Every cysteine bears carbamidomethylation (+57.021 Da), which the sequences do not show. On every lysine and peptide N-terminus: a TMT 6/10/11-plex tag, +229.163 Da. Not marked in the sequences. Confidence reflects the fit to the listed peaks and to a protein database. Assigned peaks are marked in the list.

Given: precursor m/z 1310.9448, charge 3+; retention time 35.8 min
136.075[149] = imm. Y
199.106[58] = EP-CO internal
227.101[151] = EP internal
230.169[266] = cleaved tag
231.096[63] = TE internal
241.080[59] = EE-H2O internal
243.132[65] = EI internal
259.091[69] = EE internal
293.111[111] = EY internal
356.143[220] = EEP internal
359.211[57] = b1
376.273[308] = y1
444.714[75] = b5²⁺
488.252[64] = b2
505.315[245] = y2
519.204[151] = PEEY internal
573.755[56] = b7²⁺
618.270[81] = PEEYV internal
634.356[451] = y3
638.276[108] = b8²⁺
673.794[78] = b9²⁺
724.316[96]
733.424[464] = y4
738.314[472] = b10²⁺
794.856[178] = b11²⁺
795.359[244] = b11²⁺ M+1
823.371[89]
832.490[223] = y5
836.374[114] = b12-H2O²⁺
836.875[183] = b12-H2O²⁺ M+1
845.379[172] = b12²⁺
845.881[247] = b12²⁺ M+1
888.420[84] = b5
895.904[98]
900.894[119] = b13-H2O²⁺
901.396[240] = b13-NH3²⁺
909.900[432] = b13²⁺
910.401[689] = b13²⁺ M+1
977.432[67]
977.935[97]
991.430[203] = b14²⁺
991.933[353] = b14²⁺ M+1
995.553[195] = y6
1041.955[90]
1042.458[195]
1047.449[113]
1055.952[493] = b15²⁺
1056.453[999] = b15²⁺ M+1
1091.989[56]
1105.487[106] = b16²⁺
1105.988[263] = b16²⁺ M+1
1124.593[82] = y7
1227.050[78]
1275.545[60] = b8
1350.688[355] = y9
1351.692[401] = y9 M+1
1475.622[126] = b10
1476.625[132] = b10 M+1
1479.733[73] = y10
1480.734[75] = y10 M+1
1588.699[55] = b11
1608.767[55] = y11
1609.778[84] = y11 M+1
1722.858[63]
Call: EEERDEEEAEITEYEVLEEPEEYVVEEK, probability 0.99
Chemical formula: C164[13C]8H262N34[15N]2O68; Calculated monoisotopic mass: 3929.8359 Da; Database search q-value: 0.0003; Residues whose order the peaks leave open: E3-D5, P20-E21

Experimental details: They suggest casein labelled with tandem mass tags (TMT) and measured in four runs, possibly as a method or standard test. For digestion, trypsin was used. The spectra were recorded with HCD fragmentation.